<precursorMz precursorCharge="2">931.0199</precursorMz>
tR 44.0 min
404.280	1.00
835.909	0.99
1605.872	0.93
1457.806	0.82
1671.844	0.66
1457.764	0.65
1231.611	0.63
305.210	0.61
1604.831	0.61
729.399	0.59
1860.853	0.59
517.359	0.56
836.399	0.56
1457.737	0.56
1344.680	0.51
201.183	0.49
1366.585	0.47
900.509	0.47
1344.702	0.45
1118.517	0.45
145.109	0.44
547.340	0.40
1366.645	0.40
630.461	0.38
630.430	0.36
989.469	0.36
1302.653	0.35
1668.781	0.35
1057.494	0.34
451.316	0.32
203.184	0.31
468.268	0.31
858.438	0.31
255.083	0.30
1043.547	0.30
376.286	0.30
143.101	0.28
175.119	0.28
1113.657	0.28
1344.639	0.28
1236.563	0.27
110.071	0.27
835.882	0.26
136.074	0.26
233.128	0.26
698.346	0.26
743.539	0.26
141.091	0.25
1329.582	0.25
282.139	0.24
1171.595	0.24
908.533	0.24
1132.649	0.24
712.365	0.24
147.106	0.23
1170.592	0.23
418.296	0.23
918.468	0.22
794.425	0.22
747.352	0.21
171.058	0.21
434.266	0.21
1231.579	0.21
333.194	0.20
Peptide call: [iTRAQ8plex]-VILIEMEPLGEASR (99%)
PTMs: an iTRAQ 8-plex tag on the N-terminus | Formula: C75[13C]7H141N20[15N]O25S | Error: -4.3 ppm | Protein match: Interleukin-1 receptor-like 1 (Il1rl1, P14719) | Species: Mus musculus | Order taken from the database: P8-E11, A12-S13
Fragment assignments:
404.280	1.00 (b1)
835.909	0.99 (none)
1605.872	0.93 (none)
1457.806	0.82 (none)
1671.844	0.66 (none)
1457.764	0.65 (y13)
1231.611	0.63 (y11)
305.210	0.61 (none)
1604.831	0.61 (none)
729.399	0.59 (y7)
1860.853	0.59 (none)
517.359	0.56 (b2)
836.399	0.56 (none)
1457.737	0.56 (none)
1344.680	0.51 (y12)
201.183	0.49 (none)
1366.585	0.47 (none)
900.509	0.47 (none)
1344.702	0.45 (none)
1118.517	0.45 (y10)
145.109	0.44 (none)
547.340	0.40 (none)
1366.645	0.40 (none)
630.461	0.38 (b3)
630.430	0.36 (none)
989.469	0.36 (y9)
1302.653	0.35 (none)
1668.781	0.35 (none)
1057.494	0.34 (none)
451.316	0.32 (none)
203.184	0.31 (none)
468.268	0.31 (none)
858.438	0.31 (y8)
255.083	0.30 (none)
1043.547	0.30 (none)
376.286	0.30 (a1)
143.101	0.28 (none)
175.119	0.28 (y1)
1113.657	0.28 (none)
1344.639	0.28 (none)
1236.563	0.27 (none)
110.071	0.27 (none)
835.882	0.26 (none)
136.074	0.26 (none)
233.128	0.26 (none)
698.346	0.26 (none)
743.539	0.26 (b4)
141.091	0.25 (none)
1329.582	0.25 (none)
282.139	0.24 (none)
1171.595	0.24 (none)
908.533	0.24 (none)
1132.649	0.24 (b7)
712.365	0.24 (y7-NH3)
147.106	0.23 (none)
1170.592	0.23 (none)
418.296	0.23 (none)
918.468	0.22 (none)
794.425	0.22 (none)
747.352	0.21 (none)
171.058	0.21 (none)
434.266	0.21 (none)
1231.579	0.21 (none)
333.194	0.20 (y3)

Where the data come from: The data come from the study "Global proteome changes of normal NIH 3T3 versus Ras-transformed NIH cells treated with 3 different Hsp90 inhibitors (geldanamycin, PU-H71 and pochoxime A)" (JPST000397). Sample organism: Mus musculus. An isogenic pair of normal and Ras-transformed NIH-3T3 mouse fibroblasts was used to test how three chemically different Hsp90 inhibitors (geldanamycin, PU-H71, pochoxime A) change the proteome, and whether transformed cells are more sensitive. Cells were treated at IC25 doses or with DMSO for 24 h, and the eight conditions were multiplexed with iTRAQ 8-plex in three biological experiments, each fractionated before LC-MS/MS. Protein cleavage by trypsin. Instrument used: TripleTOF 5600.